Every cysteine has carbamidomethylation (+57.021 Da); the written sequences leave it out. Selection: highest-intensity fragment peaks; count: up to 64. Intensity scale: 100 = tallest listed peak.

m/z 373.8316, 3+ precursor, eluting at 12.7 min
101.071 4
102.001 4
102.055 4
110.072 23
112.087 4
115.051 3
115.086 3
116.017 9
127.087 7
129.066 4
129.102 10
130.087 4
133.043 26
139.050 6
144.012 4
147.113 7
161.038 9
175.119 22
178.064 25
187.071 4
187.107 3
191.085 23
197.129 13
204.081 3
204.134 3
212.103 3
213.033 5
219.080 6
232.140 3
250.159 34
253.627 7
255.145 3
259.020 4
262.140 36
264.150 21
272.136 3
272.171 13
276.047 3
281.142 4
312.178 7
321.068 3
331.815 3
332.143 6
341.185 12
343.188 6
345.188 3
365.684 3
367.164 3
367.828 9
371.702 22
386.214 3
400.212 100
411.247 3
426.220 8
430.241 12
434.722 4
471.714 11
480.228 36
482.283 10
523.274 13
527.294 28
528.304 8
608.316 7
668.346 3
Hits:
* CCGGGEARPR (99%)
Modifications: only the fixed ones; Formula: C41H70N18O15S2; Calculated monoisotopic mass: 1118.4709 Da; Error: +1.8 ppm; Protein match: Probable phospholipid-transporting ATPase IIA (ATP9A, O75110); Taxon: Homo sapiens; Observed mass: 1118.473 Da; Order taken from the database: G5-E6, A7-R8
Peak identities:
175.119,y1
272.171,y2
250.159,y4²⁺
343.188,y6²⁺
371.702,y7²⁺
400.212,y8²⁺
480.228,y9²⁺
321.068,b2
255.145,y2-NH3
411.247,y3-NH3
482.283,y4-NH3
668.346,y6-NH3
471.714,y9-NH3²⁺
133.043,a1
367.828,precursor-H2O³⁺
115.051,int(GG)
187.071,int(GE)
102.055,imm E
112.087,imm R-NH3

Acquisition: This sample is of Homo sapiens origin. Sample conditions: material: colorectal tissue, microdissected cells (FFPE); clinical group: adenoma. Proteins were proteolysed with trypsin. Peptide fragmentation: HCD.